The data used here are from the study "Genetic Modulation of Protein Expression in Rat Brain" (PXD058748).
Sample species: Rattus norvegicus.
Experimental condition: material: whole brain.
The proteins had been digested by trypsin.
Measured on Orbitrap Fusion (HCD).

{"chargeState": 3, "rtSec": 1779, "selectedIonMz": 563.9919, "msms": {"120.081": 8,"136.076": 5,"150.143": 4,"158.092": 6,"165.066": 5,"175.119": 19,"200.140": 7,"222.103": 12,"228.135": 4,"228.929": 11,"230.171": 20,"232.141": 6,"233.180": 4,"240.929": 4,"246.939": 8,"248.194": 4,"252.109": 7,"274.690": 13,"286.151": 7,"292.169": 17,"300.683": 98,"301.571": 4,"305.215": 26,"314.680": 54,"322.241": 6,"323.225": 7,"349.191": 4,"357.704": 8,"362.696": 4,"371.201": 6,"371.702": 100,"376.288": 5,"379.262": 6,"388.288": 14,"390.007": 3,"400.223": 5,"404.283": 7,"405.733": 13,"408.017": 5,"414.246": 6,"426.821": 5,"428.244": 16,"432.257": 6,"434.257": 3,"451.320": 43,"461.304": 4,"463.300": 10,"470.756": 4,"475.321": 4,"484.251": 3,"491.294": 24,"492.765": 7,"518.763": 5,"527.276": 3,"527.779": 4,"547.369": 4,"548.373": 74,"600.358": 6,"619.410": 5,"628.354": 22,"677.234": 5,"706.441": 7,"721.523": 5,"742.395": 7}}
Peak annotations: 451.320 -> y1 +K(tmtpro), 548.373 -> y2 +P, 274.690 -> y2++, 619.410 -> y3 +A, 706.441 -> y4 +S, 491.294 -> b1 +(tmtpro)-W, 628.354 -> b2 +H, 314.680 -> b2++, 742.395 -> b3 +N, 371.702 -> b3++, 428.244 -> b4++ +L, 492.765 -> b5++ +E, 362.696 -> b3-H2O++, 484.251 -> b5-NH3++, 527.276 -> b6-H2O++, 463.300 -> a1, 600.358 -> a2, 200.140 -> internal-NL-CO, 228.135 -> internal-NL, 252.109 -> internal-HN, 305.215 -> intact tag, 527.779 -> b6-H2O++ isotope
Assignment: (tmtpro)-WHNLESAPK(tmtpro) (confident, 99%)
PTMs: a TMTpro tag on the N-terminus and a TMTpro tag on K9 | Elemental formula: C65[13C]14H122N16[15N]4O20 | Monoisotopic mass: 1688.9495 Da | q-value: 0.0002 | Protein match: Kelch-like protein 11 (Klhl11, D3ZPJ1) | Taxon: Rattus norvegicus | Neutral mass: 1688.954 Da | Residues whose order the peaks leave open: none